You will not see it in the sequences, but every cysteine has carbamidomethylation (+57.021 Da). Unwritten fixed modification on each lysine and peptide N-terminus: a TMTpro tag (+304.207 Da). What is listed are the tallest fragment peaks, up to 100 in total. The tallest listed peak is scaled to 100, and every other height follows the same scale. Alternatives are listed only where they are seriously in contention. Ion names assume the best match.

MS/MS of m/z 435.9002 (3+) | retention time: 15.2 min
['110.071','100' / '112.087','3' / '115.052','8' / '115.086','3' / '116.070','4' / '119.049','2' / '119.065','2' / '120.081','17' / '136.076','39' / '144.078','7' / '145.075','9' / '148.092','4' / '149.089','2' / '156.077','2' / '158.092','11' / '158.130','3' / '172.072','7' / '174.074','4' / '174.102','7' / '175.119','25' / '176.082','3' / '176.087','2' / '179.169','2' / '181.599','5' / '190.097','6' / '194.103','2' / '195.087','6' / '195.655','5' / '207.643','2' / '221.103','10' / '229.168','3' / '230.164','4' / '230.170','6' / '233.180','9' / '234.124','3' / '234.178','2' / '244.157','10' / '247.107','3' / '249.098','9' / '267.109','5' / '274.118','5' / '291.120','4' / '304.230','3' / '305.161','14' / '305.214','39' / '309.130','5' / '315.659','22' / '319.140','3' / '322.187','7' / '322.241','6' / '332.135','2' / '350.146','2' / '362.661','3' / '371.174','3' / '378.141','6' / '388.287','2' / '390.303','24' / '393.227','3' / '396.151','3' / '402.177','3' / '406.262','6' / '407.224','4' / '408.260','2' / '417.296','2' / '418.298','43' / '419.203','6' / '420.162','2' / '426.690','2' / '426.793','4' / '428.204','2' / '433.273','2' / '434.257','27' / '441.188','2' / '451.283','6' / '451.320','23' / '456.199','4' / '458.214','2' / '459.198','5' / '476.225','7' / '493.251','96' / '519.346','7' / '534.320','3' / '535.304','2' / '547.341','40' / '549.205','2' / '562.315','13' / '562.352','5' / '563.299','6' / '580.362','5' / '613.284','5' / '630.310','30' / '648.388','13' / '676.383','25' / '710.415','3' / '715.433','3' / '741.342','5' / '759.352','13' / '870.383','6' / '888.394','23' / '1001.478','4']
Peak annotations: [(175.119, "y1 +R"), (322.187, "y2 +F"), (493.251, "y4 +GN"), (630.310, "y5 +H"), (315.659, "y5(2+)"), (759.352, "y6 +E"), (888.394, "y7 +E"), (418.298, "b1 +I"), (547.341, "b2 +E"), (676.383, "b3 +E"), (407.224, "b4(2+) +H"), (158.092, "y1-17"), (305.161, "y2-17"), (419.203, "y3-17"), (476.225, "y4-17"), (613.284, "y5-17"), (741.342, "y6-18"), (371.174, "y6-18(2+)"), (870.383, "y7-18"), (390.303, "a1"), (519.346, "a2"), (648.388, "a3"), (144.078, "int(GN-28)"), (172.072, "int(GN)"), (195.087, "int(HG)"), (249.098, "int(EH-18)"), (267.109, "int(EH)"), (309.130, "int(HGN)"), (319.140, "int(GNF)"), (378.141, "int(EEH-18)"), (396.151, "int(EEH)"), (456.199, "int(HGNF)"), (110.071, "immonium H"), (112.087, "immonium R-17"), (120.081, "immonium F"), (305.214, "tag ion")]
Best candidate: IEEHGNFR
Estimated confidence: 0.99
Molecular formula: C51[13C]7H89N15[15N]2O17 | Calculated monoisotopic mass: 1304.6798 Da | Precursor error: -0.8 ppm | Matched intensity: 66% | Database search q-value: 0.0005 | Measured neutral mass: 1304.679 Da | Order not fixed by the main ion series: G5-N6

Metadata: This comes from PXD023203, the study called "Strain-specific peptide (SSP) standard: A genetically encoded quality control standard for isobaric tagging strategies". Organism(s): Mus musculus. Conditions of this sample: material: liver; mixed channels: liver from 8 mouse strains (129S1/SvImJ, A/J, C57BL/6J, CAST/EiJ, NOD/ShiLtJ, NZO/HlLtJ, PWK/PhJ, WSB/EiJ). enzyme=trypsin. Measured on Orbitrap Eclipse (HCD).